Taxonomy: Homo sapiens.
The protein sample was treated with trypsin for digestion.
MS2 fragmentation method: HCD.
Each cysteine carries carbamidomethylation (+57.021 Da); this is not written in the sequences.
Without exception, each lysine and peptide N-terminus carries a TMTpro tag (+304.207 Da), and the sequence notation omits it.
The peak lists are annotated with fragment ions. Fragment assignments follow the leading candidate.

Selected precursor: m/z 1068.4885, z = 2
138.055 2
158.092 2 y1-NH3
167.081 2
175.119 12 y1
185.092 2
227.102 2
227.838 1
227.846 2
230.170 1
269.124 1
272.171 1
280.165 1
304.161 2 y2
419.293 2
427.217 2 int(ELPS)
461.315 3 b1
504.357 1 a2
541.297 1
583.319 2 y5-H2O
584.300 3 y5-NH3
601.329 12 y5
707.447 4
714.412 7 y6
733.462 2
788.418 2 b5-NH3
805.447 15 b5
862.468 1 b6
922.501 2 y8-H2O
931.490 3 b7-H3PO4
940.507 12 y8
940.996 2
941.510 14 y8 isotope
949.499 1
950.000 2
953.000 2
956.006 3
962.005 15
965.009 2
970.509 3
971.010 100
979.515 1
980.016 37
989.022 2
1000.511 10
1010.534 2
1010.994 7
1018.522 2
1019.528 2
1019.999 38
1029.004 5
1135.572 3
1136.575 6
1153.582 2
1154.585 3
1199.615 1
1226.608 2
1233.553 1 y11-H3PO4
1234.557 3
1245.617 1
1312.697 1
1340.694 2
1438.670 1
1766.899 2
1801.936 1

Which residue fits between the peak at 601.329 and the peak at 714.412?
The separation is 113.083, consistent with leucine or isoleucine (L/I) at residue mass 113.084.

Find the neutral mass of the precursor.
2134.962 Da, from (m/z − 1.00728) × 2.

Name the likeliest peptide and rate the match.
RATGDGS[+79.9663]S[+79.9663]PELPSLER (secure, 99%)